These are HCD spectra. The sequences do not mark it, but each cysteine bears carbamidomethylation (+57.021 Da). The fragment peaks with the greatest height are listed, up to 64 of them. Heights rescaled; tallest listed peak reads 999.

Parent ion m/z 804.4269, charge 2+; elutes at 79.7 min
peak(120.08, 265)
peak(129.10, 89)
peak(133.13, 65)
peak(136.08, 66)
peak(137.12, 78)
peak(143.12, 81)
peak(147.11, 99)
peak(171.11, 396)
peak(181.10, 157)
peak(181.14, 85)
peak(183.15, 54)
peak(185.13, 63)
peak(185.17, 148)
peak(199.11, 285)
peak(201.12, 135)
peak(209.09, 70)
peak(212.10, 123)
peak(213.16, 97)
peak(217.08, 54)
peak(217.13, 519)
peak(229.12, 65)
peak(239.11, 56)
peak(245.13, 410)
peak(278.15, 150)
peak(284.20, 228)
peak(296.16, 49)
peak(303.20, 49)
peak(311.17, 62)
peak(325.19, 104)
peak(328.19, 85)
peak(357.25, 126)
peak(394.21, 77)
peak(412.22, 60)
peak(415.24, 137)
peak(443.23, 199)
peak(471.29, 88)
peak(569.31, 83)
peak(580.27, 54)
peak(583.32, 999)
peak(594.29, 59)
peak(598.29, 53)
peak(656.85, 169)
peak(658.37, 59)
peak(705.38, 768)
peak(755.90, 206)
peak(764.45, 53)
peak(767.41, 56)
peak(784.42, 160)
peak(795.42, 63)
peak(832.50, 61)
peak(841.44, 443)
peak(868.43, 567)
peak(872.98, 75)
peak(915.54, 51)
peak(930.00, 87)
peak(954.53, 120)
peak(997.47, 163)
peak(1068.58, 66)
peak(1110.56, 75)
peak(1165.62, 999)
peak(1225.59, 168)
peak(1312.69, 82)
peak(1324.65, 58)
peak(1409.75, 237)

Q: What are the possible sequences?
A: PTPFPNLGPSENPLK - confident, 99%

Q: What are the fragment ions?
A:
m/z 583.32: y11++
m/z 1165.62: y11
m/z 705.38: y13++
m/z 217.13: internal-PF-CO
m/z 841.44: y8
m/z 245.13: internal-PF
m/z 171.11: a2
m/z 199.11: b2
m/z 120.08: imm(F)
m/z 1409.75: y13
m/z 755.90: y14++
m/z 443.23: b4
m/z 656.85: y12++
m/z 784.42: y7
m/z 181.10: b2-H2O
m/z 278.15: b3-H2O
m/z 415.24: a4
m/z 357.25: y3
m/z 212.10: internal-PN
m/z 954.53: y9
m/z 325.19: internal-PNL
m/z 147.11: y1
m/z 129.10: y1-H2O
m/z 471.29: y4
m/z 569.31: internal-PFPNL
m/z 1312.69: y12
m/z 1068.58: y10
m/z 795.42: precursor-H2O++
m/z 412.22: y8-H2O++
m/z 767.41: b7
m/z 217.08: internal-SE
m/z 296.16: b3

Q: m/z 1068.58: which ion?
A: Peak at m/z 1068.58, assigned y10: the last 10 residues (NLGPSENPLK), charge 1+.